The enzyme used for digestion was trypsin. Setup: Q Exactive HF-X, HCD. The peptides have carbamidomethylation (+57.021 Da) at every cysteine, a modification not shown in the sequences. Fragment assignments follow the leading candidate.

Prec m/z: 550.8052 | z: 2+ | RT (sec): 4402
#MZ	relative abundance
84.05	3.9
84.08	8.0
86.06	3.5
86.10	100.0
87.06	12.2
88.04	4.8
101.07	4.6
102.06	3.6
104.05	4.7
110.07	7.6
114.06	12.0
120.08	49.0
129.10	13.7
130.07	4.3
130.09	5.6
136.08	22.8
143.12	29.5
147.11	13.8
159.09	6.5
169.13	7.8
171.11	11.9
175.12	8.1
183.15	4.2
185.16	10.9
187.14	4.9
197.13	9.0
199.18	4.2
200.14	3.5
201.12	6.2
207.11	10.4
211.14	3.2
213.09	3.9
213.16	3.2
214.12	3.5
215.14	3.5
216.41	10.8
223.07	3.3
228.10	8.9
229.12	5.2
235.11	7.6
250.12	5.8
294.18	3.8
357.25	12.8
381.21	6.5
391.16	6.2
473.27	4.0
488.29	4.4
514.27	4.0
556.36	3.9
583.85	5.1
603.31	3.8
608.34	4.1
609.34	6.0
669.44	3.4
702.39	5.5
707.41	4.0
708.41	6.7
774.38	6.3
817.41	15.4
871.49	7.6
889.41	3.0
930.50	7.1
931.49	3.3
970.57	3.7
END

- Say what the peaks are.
  * 84.08 = K-NH3 immonium
* 86.10 = L/I immonium
* 88.04 = D immonium
* 104.05 = M immonium
* 129.10 = y(1)-H2O
* 130.09 = y(1)-NH3
* 143.12 = a(2)
* 147.11 = y(1)
* 171.11 = b(2)
* 357.25 = y(3)
* 381.21 = b(4)-H2O
* 488.29 = y(4)
* 603.31 = y(5)
* 702.39 = y(6)
* 817.41 = y(7)
* 930.50 = y(8)

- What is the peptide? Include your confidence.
  GIIDVDMPLK - confident

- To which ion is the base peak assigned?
  The peak at m/z 86.10 is L/I immonium: the immonium ion of leucine or isoleucine.

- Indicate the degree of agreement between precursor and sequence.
  theoretical_mz=550.8046; error=+1.0 ppm.

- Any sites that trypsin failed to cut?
  None.